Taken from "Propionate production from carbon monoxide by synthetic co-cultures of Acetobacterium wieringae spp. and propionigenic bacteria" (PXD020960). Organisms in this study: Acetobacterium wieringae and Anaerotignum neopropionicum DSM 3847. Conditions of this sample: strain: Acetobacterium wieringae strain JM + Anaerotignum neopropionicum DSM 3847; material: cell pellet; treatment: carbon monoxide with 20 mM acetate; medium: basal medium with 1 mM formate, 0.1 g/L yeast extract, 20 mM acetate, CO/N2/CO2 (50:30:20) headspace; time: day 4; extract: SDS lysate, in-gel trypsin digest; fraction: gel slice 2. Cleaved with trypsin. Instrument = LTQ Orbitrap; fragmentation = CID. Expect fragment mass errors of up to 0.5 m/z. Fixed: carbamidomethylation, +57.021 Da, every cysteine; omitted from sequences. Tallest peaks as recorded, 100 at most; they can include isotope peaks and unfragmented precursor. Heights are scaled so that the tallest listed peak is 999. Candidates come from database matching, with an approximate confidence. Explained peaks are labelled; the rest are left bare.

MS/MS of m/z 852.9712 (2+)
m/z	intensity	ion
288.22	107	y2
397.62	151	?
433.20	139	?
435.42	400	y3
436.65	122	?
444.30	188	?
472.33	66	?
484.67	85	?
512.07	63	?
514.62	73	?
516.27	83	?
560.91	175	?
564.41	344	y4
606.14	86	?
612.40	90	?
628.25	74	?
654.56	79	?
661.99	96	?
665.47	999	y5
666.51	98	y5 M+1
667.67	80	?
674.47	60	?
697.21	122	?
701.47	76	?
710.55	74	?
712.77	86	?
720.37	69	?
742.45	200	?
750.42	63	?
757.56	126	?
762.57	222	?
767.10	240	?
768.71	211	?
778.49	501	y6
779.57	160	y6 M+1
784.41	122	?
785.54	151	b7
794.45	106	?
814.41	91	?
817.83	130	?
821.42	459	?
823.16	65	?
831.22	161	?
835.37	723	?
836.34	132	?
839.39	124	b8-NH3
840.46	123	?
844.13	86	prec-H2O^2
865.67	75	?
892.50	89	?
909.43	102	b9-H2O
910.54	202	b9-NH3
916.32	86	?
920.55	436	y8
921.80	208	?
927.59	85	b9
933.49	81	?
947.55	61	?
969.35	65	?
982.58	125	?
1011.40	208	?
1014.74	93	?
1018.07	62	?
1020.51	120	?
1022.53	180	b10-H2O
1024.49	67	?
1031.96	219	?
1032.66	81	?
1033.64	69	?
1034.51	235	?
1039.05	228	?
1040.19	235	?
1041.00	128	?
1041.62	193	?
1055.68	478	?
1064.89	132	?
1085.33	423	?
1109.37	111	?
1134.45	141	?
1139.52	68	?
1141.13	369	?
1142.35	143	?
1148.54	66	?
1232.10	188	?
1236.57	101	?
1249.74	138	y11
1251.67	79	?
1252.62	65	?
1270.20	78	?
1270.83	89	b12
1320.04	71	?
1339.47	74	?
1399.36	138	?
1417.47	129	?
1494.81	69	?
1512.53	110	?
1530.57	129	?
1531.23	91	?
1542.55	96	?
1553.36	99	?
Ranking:
* EVNLDTLAALTEFIR, fairly confident
Calculated monoisotopic mass: 1703.9094 Da
Mass error: +10.8 ppm
Explained intensity: 27%
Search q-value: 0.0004
Precursor neutral mass: 1703.928 Da